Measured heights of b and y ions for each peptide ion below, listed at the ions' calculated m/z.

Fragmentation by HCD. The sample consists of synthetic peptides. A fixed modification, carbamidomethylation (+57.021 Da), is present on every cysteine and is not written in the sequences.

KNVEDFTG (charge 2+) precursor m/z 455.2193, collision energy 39
```text
- 177.087:55 y2
- 243.145:6 b2
- 342.214:5 b3
- 471.256:24 b4
- 586.283:100 b5
- 733.352:40 b6
```

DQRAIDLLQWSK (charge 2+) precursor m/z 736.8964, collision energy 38
```text
- 147.113:40 y1
- 234.145:72 y2
- 244.093:7 b2
- 350.175:5 b6 2+
- 400.194:10 b3
- 406.717:7 b7 2+
- 420.224:43 y3
- 463.259:2 b8 2+
- 471.231:8 b4
- 548.283:6 y4
- 584.315:46 b5
- 661.367:3 y5
- 679.383:14 y11 2+
- 699.342:100 b6
- 774.451:5 y6
- 812.426:72 b7
- 889.478:2 y7
- 925.510:56 b8
- 1053.569:72 b9
- 1229.700:2 y10
- 1239.648:5 b10
- 1326.680:2 b11
```

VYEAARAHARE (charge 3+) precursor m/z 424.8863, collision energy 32
```text
- 263.139:4 b2
- 375.199:4 y3
- 405.720:4 y7 2+
- 441.239:53 y8 2+
- 505.760:86 y9 2+
- 512.258:4 y4
- 583.295:8 y5
- 587.292:100 y10 2+
```

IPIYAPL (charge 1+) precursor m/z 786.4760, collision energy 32
```text
- 132.102:2 y1
- 211.144:100 b2
- 229.155:73 y2
- 300.192:10 y3
- 324.228:36 b3
- 463.255:16 y4
- 487.292:46 b4
- 558.329:56 b5
- 655.381:3 b6
- 673.392:8 y6
```

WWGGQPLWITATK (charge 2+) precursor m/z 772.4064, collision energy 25
```text
- 147.113:10 y1
- 248.160:8 y2
- 319.198:6 y3
- 373.166:36 b2
- 420.245:22 y4
- 430.187:5 b3
- 465.276:3 y8 2+
- 487.209:4 b4
- 533.329:16 y5
- 615.267:16 b5
- 679.367:10 y12 2+
- 712.320:2 b6
- 719.409:16 y6
- 825.404:3 b7
- 832.493:2 y7
- 929.545:75 y8
- 1011.484:3 b8
- 1057.604:4 y9
- 1114.625:10 y10
- 1171.647:100 y11
- 1225.615:3 b10
- 1357.726:6 y12
- 1397.700:7 b12
```

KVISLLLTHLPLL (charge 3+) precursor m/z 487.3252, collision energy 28
```text
- 132.102:72 y1
- 228.171:3 b2
- 245.186:5 y2
- 341.255:3 b3
- 342.239:5 y3
- 403.760:2 y7 2+
- 428.287:3 b4
- 455.323:1 y4
- 503.326:34 b9 2+
- 541.371:24 b5
- 559.868:100 b10 2+
- 560.360:58 y10 2+
- 592.382:1 y5
- 608.395:53 b11 2+
- 654.455:13 b6
- 664.937:76 b12 2+
- 693.429:6 y6
- 767.539:2 b7
- 806.513:7 y7
- 868.587:3 b8
- 1005.646:4 b9
- 1118.730:6 b10
- 1119.714:3 y10
```

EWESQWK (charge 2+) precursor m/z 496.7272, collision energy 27
```text
- 147.113:16 y1
- 316.129:4 b2
- 333.192:43 y2
- 339.166:2 y5 2+
- 432.206:4 y6 2+
- 461.251:11 y3
- 548.283:100 y4
- 677.325:89 y5
- 863.405:3 y6
```

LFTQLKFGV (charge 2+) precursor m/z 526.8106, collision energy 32
```text
- 118.086:19 y1
- 175.108:19 y2
- 261.160:56 b2
- 322.176:11 y3
- 362.207:10 b3
- 396.734:14 y7 2+
- 450.271:54 y4
- 468.271:4 b8 2+
- 490.266:7 b4
- 563.355:68 y5
- 603.350:5 b5
- 691.414:25 y6
- 792.461:100 y7
- 935.535:5 b8
- 939.530:21 y8
```

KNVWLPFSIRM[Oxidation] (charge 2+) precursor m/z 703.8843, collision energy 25
```text
- 166.053:6 y1
- 243.145:8 b2
- 322.154:4 y2
- 342.214:23 b3
- 435.238:1 y3
- 522.270:3 y4
- 528.293:14 b4
- 621.361:7 b10 2+
- 639.837:2 y10 2+
- 641.377:57 b5
- 669.339:2 y5
- 766.392:100 y6
- 879.476:24 y7
- 885.498:1 b7
- 1065.555:24 y8
- 1085.614:1 b9
- 1164.623:10 y9
- 1278.666:8 y10
```